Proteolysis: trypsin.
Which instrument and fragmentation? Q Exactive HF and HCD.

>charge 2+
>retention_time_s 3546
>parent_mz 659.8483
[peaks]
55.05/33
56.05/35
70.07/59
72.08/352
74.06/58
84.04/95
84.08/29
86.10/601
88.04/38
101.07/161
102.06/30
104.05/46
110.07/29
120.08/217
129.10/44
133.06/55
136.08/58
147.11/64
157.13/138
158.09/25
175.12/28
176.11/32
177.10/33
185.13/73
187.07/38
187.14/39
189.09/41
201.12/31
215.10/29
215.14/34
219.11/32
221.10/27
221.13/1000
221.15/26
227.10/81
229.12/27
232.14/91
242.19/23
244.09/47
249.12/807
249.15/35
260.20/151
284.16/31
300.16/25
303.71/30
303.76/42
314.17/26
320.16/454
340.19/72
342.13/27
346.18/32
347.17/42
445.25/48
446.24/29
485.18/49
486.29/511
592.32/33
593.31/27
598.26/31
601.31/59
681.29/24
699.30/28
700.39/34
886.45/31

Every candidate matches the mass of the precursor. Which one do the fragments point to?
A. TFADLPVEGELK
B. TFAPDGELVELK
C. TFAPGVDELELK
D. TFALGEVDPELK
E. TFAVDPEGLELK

D fits best. In terms of matched b and y ions, the counts are 4 for A, 4 for B, 4 for C, 8 for D and 4 for E.

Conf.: 99%
Peak labels: 70.07 -> imm(P) | 72.08 -> imm(V) | 74.06 -> a1 | 84.04 -> imm(E-H2O) | 84.08 -> imm(K-NH3) | 86.10 -> imm(L/I) | 88.04 -> imm(D) | 102.06 -> imm(E) | 120.08 -> imm(F) | 129.10 -> y1-H2O | 147.11 -> y1 | 157.13 -> int AL-CO | 185.13 -> int AL | 187.07 -> int GE | 201.12 -> int EV-CO | 215.10 -> int VD | 219.11 -> int FA | 221.13 -> a2 | 227.10 -> int PE | 229.12 -> int EV | 242.19 -> y2-H2O | 249.12 -> b2 | 260.20 -> y2 | 300.16 -> int LGE | 320.16 -> b3 | 340.19 -> int PEL | 342.13 -> int DPE | 486.29 -> y4 | 601.31 -> y5 | 700.39 -> y6 | 886.45 -> y8